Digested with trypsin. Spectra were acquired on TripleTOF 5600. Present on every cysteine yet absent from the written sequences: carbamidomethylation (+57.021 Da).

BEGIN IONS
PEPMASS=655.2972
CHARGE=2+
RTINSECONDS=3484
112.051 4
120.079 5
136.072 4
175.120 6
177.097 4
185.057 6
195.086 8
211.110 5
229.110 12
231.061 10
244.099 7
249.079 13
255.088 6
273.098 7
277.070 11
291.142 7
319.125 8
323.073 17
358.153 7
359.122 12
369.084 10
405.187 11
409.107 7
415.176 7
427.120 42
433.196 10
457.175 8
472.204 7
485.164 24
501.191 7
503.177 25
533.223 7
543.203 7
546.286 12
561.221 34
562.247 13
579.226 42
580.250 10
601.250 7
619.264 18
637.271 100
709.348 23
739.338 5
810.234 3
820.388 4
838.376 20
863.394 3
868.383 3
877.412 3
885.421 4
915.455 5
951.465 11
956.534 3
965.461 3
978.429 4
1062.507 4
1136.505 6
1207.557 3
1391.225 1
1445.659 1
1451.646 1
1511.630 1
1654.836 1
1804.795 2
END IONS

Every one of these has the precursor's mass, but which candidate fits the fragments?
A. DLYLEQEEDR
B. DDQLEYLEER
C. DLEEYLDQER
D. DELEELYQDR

B, i.e. DDQLEYLEER. Counting the matched b and y ions gives 1 for A, 9 for B, 1 for C and 1 for D.

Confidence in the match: very strong, 99%
Peak assignments:
| m/z | ion |
|---|---|
| 175.120 | y1 |
| 231.061 | b2 |
| 359.122 | b3 |
| 433.196 | y3 |
| 472.204 | b4 |
| 546.286 | y4 |
| 601.250 | b5 |
| 709.348 | y5 |
| 820.388 | y6-H2O |
| 951.465 | y7 |
| 1062.507 | y8-NH3 |